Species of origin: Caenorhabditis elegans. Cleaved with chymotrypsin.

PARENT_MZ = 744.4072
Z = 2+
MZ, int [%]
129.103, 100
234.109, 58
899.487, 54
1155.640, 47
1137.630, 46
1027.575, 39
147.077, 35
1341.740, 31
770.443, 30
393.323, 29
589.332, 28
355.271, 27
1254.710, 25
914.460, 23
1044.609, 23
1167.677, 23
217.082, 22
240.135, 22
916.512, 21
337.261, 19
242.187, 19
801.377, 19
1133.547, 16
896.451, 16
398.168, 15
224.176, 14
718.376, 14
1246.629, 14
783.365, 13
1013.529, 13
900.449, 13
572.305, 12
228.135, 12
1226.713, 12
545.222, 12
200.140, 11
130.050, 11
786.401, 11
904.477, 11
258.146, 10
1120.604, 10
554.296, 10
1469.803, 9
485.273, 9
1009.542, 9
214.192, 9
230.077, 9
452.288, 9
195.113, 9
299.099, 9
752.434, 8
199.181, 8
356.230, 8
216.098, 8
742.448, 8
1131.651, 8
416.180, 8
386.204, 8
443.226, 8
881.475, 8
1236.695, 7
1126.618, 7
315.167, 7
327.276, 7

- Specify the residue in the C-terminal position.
  Glutamine, symbol Q.

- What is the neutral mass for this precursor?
  In daltons, 1486.800, from (m/z − 1.00728) × 2.

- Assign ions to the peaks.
  y1-NH3 at 130.050 | y1 at 147.077 | internal IN-CO at 200.140 | a2 at 214.192 | y2-H2O at 216.098 | y2-NH3 at 217.082 | b2-H2O at 224.176 | internal IN at 228.135 | internal ND at 230.077 | y2 at 234.109 | internal EK-H2O at 240.135 | b2 at 242.187 | internal EK at 258.146 | y3-H2O at 315.167 | a3 at 327.276 | b3-H2O at 337.261 | b3 at 355.271 | internal KQV at 356.230 | internal EKQ at 386.204 | internal NDSV at 416.180 | y4-H2O at 443.226 | b4-NH3 at 452.288 | internal VEKQ at 485.273 | y5-NH3 at 572.305 | y5 at 589.332 | y6 at 718.376 | a7 at 742.448 | b7-H2O at 752.434 | b7 at 770.443 | b8-H2O at 881.475 | b8 at 899.487 | y8 at 904.477 | b9 at 1027.575 | y10 at 1133.547 | b10-H2O at 1137.630 | b10 at 1155.640 | a11 at 1226.713 | b11-H2O at 1236.695 | y11 at 1246.629 | b11 at 1254.710 | b12 at 1341.740

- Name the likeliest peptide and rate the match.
  KLINDSVEKQVSQ (0.99)

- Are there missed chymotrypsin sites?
  1: after L2.